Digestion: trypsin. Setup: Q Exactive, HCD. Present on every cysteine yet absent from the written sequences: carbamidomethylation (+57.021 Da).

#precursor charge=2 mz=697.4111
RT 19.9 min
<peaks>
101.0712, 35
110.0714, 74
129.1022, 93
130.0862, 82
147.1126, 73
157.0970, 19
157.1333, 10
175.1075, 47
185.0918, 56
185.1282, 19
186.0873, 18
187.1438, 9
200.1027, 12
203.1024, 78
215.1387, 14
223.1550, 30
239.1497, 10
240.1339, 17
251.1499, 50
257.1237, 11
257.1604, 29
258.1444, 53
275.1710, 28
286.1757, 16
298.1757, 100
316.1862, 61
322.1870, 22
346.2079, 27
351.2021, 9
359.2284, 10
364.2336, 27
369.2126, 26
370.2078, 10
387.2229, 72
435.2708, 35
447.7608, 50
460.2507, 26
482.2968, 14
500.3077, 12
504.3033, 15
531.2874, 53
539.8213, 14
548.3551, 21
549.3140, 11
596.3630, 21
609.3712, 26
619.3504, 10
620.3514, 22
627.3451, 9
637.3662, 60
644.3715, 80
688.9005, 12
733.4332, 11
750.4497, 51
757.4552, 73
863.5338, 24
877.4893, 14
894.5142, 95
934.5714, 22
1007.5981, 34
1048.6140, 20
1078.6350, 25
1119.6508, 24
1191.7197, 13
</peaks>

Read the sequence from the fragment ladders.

Precursor at m/z 697.4111 and 2+, hence neutral mass 1392.808 Da.

Here is the y series, read from the C-terminus and starting from water plus a proton (19.018):
y1 147.1126: +128.0948 = K
y2 275.1710: +128.0584 = Q
y3 346.2079: +71.0369 = A
y4 460.2507: +114.0428 = N
y5 531.2874: +71.0367 = A
y6 644.3715: +113.0841 = L/I
y7 757.4552: +113.0837 = L/I
y8 894.5142: +137.0590 = H
y9 1007.5981: +113.0839 = L/I
y10 1078.6350: +71.0369 = A
y11 1191.7197: +113.0847 = L/I
Delta mass, final y ion to intact peptide (MH+): 202.10 = a gap that fits A + M, or T + T (order open)

b series read N-terminus first; origin at a proton (1.007):
b2 203.1024: +202.0951 = a gap that fits A + M, or T + T (order open)
b3 316.1862: +113.0838 = L/I
b4 387.2229: +71.0367 = A
b5 500.3077: +113.0848 = L/I
b6 637.3662: +137.0585 = H
b7 750.4497: +113.0835 = L/I
b8 863.5338: +113.0841 = L/I
b9 934.5714: +71.0376 = A
b10 1048.6140: +114.0426 = N
b11 1119.6508: +71.0368 = A
MH+ - H2O - last b ion: 256.15 = a gap that fits K + Q (order open)

Together the steps give <202.0951>LALHLLANAQK, with each open stretch written as its mass. L = Leu or Ile.

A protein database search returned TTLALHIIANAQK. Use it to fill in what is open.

Gap 202.0951 -> TT (202.095)
Its calculated mass is 1392.809 Da, and the precursor gives 1392.808.

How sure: 99%
What each peak is:
m/z 101.0712: immonium Q
m/z 110.0714: immonium H
m/z 129.1022: y1-H2O
m/z 130.0862: y1-NH3
m/z 147.1126: y1
m/z 157.1333: int(LA-CO)
m/z 175.1075: a2
m/z 185.0918: b2-H2O
m/z 185.1282: int(LA)
m/z 186.0873: int(AN)
m/z 187.1438: int(TL-CO)
m/z 200.1027: int(AQ)
m/z 203.1024: b2
m/z 215.1387: int(TL)
m/z 223.1550: int(LH-CO)
m/z 251.1499: int(LH)
m/z 257.1237: int(ANA)
m/z 257.1604: y2-H2O
m/z 258.1444: y2-NH3
m/z 275.1710: y2
m/z 286.1757: int(TLA)
m/z 298.1757: b3-H2O
m/z 316.1862: b3
m/z 322.1870: int(ALH)
m/z 346.2079: y3
m/z 359.2284: a4
m/z 364.2336: int(LHI)
m/z 369.2126: b4-H2O
m/z 370.2078: int(IANA)
m/z 387.2229: b4
m/z 435.2708: int(LALH)
m/z 447.7608: y8^2
m/z 460.2507: y4
m/z 482.2968: b5-H2O
m/z 500.3077: b5
m/z 504.3033: y9^2
m/z 531.2874: y5
m/z 539.8213: y10^2
m/z 596.3630: y11^2
m/z 609.3712: a6
m/z 619.3504: b6-H2O
m/z 627.3451: y6-NH3
m/z 637.3662: b6
m/z 644.3715: y6
m/z 688.9005: parent-NH3^2
m/z 750.4497: b7
m/z 757.4552: y7
m/z 863.5338: b8
m/z 877.4893: y8-NH3
m/z 894.5142: y8
m/z 934.5714: b9
m/z 1007.5981: y9
m/z 1048.6140: b10
m/z 1078.6350: y10
m/z 1119.6508: b11
m/z 1191.7197: y11